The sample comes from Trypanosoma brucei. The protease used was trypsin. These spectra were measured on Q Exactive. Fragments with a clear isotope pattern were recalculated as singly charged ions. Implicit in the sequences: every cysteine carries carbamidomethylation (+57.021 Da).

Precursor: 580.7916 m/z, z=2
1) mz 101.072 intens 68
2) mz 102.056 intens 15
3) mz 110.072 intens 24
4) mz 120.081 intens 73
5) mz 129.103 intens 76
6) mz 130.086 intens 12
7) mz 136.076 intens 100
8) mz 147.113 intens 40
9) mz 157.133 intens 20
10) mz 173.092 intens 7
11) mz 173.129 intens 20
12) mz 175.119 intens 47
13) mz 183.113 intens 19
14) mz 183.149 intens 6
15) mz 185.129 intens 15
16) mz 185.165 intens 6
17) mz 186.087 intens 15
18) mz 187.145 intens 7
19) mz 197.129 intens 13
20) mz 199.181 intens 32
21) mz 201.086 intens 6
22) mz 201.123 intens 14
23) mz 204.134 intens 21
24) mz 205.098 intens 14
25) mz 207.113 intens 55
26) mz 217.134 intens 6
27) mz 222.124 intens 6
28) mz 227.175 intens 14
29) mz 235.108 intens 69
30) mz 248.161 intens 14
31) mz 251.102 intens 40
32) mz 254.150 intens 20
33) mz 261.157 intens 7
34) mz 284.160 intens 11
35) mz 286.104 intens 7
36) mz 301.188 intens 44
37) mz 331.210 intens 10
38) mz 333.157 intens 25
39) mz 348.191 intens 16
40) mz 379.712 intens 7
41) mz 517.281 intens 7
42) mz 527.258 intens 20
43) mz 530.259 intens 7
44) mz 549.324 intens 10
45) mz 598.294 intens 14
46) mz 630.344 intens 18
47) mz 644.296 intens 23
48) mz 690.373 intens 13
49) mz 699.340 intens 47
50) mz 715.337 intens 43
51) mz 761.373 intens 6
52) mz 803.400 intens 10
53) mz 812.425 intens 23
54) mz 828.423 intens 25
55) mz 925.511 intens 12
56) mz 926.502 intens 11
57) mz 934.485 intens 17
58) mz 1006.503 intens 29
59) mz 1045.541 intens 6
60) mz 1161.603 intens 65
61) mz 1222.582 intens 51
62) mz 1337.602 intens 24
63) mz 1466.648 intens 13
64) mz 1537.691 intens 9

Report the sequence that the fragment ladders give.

Neutral precursor mass: 1159.569 Da, from m/z 580.7916 at charge 2+.

y ladder, starting at 19.018 for water plus a proton, read from the C-terminus:
y1 147.113: +128.095 = K
y2 204.134: +57.021 = G
y3 301.188: +97.054 = P
y5 530.259: +229.071 = a gap that may be D + N (this step gives no order)
y6 644.296: +114.037 = N
y7 715.337: +71.041 = A
y8 828.423: +113.086 = L/I
Mass difference, last y ion to MH+: 332.15 = a gap, not read here

b ions read from the N-terminal end; the starting point is a proton (1.007):
b2 205.098: +204.091 = a gap that may be F + G (this step gives no order)
b3 333.157: +128.059 = Q
b5 517.281: +184.124 = a gap that may be A + L/I (this step gives no order)

Putting the steps together: <gap 204.091>QLAN<gap 229.071>PGK. This is not a full sequence. Any L could be I.

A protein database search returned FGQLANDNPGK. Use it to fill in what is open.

204.091 Da is FG, whose residues add up to 204.090.
229.071 Da is DN, whose residues add up to 229.070.
Calculated mass 1159.562 Da; observed 1159.569 Da.

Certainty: 90%
Assigned peaks:
129.103  y1-H2O
120.081  immonium F
101.072  immonium Q
301.188  y3
715.337  y7
147.113  y1
333.157  b3
828.423  y8
644.296  y6
204.134  y2
205.098  b2
130.086  y1-NH3
284.160  y3-NH3
517.281  b5
530.259  y5